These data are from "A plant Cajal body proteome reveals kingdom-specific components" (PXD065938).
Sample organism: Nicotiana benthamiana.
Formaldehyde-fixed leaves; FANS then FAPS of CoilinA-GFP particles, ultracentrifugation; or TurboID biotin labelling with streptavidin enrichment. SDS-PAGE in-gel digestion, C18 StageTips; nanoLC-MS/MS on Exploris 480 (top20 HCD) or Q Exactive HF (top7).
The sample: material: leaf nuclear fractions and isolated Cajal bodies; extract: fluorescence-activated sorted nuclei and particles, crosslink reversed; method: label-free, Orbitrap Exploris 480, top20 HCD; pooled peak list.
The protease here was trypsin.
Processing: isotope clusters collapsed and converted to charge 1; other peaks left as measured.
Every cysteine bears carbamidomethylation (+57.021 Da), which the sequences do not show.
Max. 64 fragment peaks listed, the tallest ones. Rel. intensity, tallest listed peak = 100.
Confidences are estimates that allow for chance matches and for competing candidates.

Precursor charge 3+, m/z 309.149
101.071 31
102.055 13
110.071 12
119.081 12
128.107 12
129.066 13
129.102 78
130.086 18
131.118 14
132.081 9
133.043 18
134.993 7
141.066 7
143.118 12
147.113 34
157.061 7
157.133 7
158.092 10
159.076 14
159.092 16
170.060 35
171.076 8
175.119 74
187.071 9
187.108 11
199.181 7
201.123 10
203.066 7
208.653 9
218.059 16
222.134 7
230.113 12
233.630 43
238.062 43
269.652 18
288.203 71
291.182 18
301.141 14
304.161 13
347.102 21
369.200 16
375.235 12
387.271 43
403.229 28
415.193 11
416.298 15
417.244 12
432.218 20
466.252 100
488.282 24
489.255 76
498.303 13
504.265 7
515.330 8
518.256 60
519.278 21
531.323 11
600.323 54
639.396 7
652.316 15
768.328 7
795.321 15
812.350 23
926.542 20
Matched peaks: 175.119 is y1+ | 369.200 is y3+ | 466.252 is y4+ | 233.630 is y4++ | 652.316 is y6+ | 812.350 is y7+ | 158.092 is y1-NH3+ | 795.321 is y7-NH3+ | 347.102 is internal CGE | 102.055 is imm E | 110.071 is imm H | 133.043 is imm C(cam)
Likeliest peptide: LCGEPGHR (prob. 99%)
Calculated mass: 924.4236 Da
Share of listed intensity explained: 25%
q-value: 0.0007
Neutral mass: 924.425 Da
Order not shown by the fragments: G3-E4, G6-H7